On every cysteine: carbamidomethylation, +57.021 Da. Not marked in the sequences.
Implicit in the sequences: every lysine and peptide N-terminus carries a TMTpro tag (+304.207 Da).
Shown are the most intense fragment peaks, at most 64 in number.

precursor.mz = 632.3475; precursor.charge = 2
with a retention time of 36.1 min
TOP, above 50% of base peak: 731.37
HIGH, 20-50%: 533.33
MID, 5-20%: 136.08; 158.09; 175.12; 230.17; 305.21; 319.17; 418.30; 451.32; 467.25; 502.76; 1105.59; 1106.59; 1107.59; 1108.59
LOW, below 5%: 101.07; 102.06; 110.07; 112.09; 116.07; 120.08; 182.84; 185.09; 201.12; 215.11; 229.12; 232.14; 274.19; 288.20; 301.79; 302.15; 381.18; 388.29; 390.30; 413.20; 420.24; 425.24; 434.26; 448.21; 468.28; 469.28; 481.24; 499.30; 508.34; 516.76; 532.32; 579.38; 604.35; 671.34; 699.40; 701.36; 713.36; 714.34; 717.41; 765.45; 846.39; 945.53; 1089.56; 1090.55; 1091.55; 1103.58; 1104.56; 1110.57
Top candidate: IDPSVESGR (confidence 0.99)
Modifications: only the fixed ones; Precursor error: +1.0 ppm; Explained intensity: 58%; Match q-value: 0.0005; Neutral mass: 1262.680 Da; Residues the ladder does not order: P3-S4
Peaks accounted for:
731.37,y7
533.33,b2
319.17,y3
175.12,y1
305.21,tag ion
158.09,y1-NH3
418.30,b1
713.36,y7-H2O
714.34,y7-NH3
390.30,a1
112.09,immonium R-NH3
102.06,immonium E
699.40,b4-H2O
717.41,b4
846.39,y8
413.20,int(PSVE)
201.12,int(VE-CO)
229.12,int(VE)
232.14,y2
302.15,y3-NH3
215.11,y2-NH3
448.21,y4
185.09,int(PS)

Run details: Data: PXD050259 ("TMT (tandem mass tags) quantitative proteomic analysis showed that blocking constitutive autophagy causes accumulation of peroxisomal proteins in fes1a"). Taxonomy: Arabidopsis thaliana. Protease: trypsin. The instrument in this experiment was Q Exactive HF; ions were fragmented by HCD.